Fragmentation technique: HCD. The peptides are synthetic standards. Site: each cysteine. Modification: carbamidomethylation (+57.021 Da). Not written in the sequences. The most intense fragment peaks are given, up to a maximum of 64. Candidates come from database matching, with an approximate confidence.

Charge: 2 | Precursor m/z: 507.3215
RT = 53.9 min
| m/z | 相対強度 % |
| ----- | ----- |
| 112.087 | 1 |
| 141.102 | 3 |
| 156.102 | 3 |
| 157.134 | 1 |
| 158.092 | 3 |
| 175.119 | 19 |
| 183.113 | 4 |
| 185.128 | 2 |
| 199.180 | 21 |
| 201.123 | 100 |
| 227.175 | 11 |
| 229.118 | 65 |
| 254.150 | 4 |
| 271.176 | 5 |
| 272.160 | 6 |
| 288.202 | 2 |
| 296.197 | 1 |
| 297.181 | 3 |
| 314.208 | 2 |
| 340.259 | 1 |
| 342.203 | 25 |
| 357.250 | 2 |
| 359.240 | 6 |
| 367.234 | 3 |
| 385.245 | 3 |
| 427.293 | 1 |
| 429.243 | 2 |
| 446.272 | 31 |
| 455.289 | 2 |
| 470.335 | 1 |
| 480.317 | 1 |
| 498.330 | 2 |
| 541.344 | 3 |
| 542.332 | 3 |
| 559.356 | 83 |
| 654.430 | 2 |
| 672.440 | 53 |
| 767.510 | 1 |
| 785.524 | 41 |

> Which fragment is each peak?
175.12 y1 +R | 288.20 y2 +L | 359.24 y3 +A | 446.27 y4 +S | 559.36 y5 +L | 672.44 y6 +I | 785.52 y7 +L | 229.12 b2 +DI | 342.20 b3 +L | 455.29 b4 +I | 158.09 y1-17 | 271.18 y2-17 | 429.24 y4-17 | 541.34 y5-18 | 542.33 y5-17 | 654.43 y6-18 | 767.51 y7-18 | 201.12 a2 | 314.21 a3 | 427.29 a4 | 157.13 int. AL-28 | 185.13 int. AL | 199.18 int. IL-28 | 227.18 int. IL | 254.15 int. LSA-18 | 272.16 int. LSA | 340.26 int. ILI | 385.25 int. ILSA | 112.09 Imm-R-17

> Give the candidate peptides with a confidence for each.
DILILSALR, 0.99

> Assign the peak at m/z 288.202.
m/z 288.202 corresponds to y2, i.e. the last 2 residues (LR), charge 1+.

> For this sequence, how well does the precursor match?
Using the theoretical m/z of 507.3213, one obtains an error of +0.4 ppm.